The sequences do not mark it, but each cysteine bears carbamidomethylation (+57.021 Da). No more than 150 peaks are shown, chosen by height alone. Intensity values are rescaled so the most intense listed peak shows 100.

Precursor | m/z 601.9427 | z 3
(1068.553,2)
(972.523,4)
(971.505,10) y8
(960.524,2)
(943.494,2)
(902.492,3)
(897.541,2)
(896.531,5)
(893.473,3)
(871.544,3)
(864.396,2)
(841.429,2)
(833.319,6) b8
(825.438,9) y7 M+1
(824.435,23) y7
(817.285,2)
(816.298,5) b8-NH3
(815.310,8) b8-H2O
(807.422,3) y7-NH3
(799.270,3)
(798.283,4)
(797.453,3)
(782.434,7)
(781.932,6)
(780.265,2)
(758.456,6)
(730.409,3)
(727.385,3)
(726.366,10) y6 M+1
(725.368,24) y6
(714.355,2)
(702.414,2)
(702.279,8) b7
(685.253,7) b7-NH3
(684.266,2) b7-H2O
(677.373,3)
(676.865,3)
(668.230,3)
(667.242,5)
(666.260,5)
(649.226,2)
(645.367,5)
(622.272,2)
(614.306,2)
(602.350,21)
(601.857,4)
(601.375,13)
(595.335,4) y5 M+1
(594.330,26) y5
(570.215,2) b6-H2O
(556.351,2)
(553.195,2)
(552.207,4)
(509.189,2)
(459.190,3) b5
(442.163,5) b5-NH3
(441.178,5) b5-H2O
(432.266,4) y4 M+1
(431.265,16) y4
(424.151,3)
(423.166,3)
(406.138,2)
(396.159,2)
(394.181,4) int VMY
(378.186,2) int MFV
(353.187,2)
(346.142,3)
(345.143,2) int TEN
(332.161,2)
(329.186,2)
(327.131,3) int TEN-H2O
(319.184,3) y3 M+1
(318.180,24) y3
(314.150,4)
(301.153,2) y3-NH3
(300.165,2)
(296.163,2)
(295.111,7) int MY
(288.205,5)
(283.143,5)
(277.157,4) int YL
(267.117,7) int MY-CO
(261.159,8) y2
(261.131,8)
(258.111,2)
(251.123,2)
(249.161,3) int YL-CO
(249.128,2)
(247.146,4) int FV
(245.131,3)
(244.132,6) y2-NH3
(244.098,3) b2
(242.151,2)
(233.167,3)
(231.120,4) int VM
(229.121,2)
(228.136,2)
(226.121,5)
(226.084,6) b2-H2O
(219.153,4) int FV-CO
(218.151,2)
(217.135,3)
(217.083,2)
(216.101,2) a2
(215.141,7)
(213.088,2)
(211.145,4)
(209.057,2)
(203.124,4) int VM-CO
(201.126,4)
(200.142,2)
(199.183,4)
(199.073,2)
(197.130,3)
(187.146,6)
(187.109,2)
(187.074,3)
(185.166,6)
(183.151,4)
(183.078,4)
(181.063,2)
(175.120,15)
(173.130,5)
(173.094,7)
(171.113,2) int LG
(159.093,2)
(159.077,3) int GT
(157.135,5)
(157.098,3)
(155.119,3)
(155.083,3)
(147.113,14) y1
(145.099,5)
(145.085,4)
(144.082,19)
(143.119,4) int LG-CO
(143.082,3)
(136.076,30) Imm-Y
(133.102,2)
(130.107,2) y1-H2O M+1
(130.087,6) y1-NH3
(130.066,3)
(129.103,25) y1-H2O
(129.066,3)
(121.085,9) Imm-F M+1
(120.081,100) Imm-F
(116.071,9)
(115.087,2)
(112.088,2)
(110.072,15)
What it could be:
1) ENGGTENMFVMYLGNK 0.99
Modified residues: none | Calculated monoisotopic mass: 1802.7968 Da | Precursor mass error: +5.3 ppm | Explained intensity: 55% | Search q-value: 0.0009 | Protein: Laminin subunit alpha-3 (LAMA3, Q16787) | Protein positions: 2427-2442 | Species: Homo sapiens | Order not shown by the fragments: E1-N2, G3-T5, E6-N7

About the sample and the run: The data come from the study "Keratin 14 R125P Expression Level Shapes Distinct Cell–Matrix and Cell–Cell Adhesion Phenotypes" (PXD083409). In terms of species, the sample is from Homo sapiens. Recorded for this sample: material: integrin adhesion complexes from keratinocytes; time: 72 h culture; extract: DTBP-crosslinked integrin adhesion complex isolation, in-gel trypsin digestion. Proteolysis was carried out with trypsin. Source instrument: Q Exactive HF.